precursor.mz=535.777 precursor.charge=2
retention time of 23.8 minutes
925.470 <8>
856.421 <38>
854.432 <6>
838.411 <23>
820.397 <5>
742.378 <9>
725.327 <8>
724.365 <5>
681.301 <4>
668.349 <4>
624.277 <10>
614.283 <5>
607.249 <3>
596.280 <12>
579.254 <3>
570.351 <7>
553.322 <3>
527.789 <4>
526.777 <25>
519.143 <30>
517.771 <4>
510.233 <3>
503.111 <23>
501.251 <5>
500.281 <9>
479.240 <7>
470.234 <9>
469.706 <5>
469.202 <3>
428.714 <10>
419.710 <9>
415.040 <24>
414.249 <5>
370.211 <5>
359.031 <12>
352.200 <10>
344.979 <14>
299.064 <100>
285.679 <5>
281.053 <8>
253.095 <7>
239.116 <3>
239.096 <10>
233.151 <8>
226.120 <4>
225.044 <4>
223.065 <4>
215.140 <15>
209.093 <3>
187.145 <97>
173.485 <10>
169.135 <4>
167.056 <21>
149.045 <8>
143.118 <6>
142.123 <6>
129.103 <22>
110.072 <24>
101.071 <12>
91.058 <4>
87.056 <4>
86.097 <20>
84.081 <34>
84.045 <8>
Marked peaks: 233.151 y2 | 370.211 y3 | 614.283 y5 | 742.378 y6 | 856.421 y7 | 428.714 y7(2+) | 215.140 b2 | 838.411 b7 | 419.710 b7(2+) | 470.234 b8(2+) | 352.200 y3-H2O | 724.365 y6-H2O | 820.397 b7-H2O | 187.145 a2 | 526.777 precursor-H2O(2+) | 510.233 internal KEDH | 84.045 Imm-E-H2O | 84.081 Imm-K-NH3 | 86.097 Imm-L/I | 87.056 Imm-N | 110.072 Imm-H
Candidates:
- TINKEDHTL [almost certain]
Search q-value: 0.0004; Residues whose order the peaks leave open: T1-I2, E5-D6

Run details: This sample is of Homo sapiens origin. Sample conditions: run type: fraction series; strain: SK-N-MC expressing HLA-A*02:01; material: cells; health: Ewing sarcoma; treatment: interferon gamma; dose: 100 IU/mL; time: 24 h; extract: HLA class I peptides (bb7.2 immunoprecipitation); fraction: 10. The analysis was done without digesting the sample with a protease. Peptides were fragmented with HCD and the spectra were recorded on Orbitrap Fusion.